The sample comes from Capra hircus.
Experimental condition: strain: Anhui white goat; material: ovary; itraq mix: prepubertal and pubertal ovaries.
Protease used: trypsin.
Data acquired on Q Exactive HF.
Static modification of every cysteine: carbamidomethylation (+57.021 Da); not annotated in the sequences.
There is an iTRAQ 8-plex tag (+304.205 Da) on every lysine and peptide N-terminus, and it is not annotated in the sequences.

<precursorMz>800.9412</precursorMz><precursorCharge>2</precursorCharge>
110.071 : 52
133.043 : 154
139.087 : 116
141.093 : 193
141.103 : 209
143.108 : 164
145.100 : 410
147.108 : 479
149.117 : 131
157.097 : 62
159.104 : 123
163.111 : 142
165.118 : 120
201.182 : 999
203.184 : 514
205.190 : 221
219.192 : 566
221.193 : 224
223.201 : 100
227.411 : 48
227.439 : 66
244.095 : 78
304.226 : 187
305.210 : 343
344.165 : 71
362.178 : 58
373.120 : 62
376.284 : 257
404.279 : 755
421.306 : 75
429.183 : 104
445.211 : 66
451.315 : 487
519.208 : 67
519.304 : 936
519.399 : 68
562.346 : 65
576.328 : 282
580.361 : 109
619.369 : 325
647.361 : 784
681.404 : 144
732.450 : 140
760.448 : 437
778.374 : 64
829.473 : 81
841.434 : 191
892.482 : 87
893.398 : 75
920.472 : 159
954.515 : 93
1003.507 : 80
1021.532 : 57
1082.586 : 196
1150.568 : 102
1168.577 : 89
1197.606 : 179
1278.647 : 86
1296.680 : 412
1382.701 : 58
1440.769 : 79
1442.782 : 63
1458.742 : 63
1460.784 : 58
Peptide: VDGALCTEK
Probability correct: 0.99
Modified residues: only the fixed ones; Chemical formula: C54[13C]14H117N17[15N]2O22S; Calculated mass: 1599.8752 Da; Precursor error: -4.6 ppm; Backbone bonds with an ion: 8 of 8; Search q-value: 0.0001; Stretches of unproven order: none
Ion assignments:
Imm-C(cam) 133.043
intact tag 305.210
a1 376.284
b1 404.279
y1 451.315
b2 519.304
y2-H2O 562.346
b3 576.328
y2 580.361
a4 619.369
b4 647.361
y3 681.404
a5 732.450
b5 760.448
y4 841.434
a6 892.482
b6 920.472
y5 954.515
b7-H2O 1003.507
b7 1021.532
y7 1082.586
b8 1150.568
y8 1197.606